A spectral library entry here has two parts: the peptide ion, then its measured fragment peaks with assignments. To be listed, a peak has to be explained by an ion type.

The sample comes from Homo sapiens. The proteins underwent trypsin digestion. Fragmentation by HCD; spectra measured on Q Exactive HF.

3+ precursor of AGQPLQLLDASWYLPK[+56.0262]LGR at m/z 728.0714
159.092 33 immonium W
175.120 9 y1
183.149 4 int PL-CO
186.087 5 int GQ
211.144 4 int PL
227.175 3 int LL
232.140 5 y2
242.150 5 int LQ
257.124 6 b3
282.182 5 int PK[+56.0262]
313.703 26 y5²⁺
339.203 11 int QPL
345.225 4 y3
355.234 3 int LQL
370.246 8 y6²⁺
395.268 4 int LPK[+56.0262]
452.290 4 int PLQL
529.348 5 y4
565.374 3 int PLQLL
595.320 4 b6
609.372 4 y5-NH3
626.399 100 y5
680.401 7 int PLQLLD
708.408 5 b7
739.484 28 y6
821.489 4 b8
902.547 36 y7
906.517 11 y15-NH3²⁺
936.504 3 b9
1007.553 7 b10
1076.569 7 b11-H2O
1088.621 7 y8
1094.580 6 b11
1175.656 6 y9
1361.712 4 y11
Conf.: 90%

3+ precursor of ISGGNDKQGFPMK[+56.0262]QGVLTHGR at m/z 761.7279
173.129 15 a2
175.120 24 y1
201.124 14 b2
232.141 18 y2
285.156 10 int QGV
313.187 8 int K[+56.0262]Q
369.200 18 y3
370.211 10 y7²⁺
413.223 19 int PMK[+56.0262]
425.732 9 y8-NH3²⁺
470.247 32 y4
526.304 19 y9²⁺
541.282 14 int PMK[+56.0262]Q
583.332 51 y5
631.840 9 y11-NH3²⁺
640.352 57 y11²⁺
682.400 18 y6
724.030 7 y20³⁺
739.422 100 y7
800.391 9 b8
850.455 15 y8-NH3
857.416 11 b9
867.483 81 y8
870.480 8 y15²⁺
987.458 8 b10-NH3
1004.487 49 b10
1033.520 8 y19-NH3²⁺
1042.034 20 y19²⁺
1051.609 33 y9
1085.548 29 y20²⁺
1182.650 17 y10
1232.579 12 b12
1279.697 35 y11
1483.791 8 y13
Conf.: 90%

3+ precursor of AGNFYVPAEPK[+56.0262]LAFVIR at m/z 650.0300
136.076 20 immonium Y
175.120 40 y1
243.109 19 b3
288.202 11 y2
298.141 42 int PAE
387.271 11 y3
395.268 10 int PK[+56.0262]L
500.322 76 y8²⁺
534.339 26 y4
536.220 18 b5-NH3
579.313 10 int PAEPK[+56.0262]
605.382 51 y5
607.291 15 b11-NH3²⁺
635.285 13 b6-NH3
652.306 12 b6
718.463 69 y6
902.586 21 y7
999.640 100 y8
1128.663 17 y9
Conf.: 90%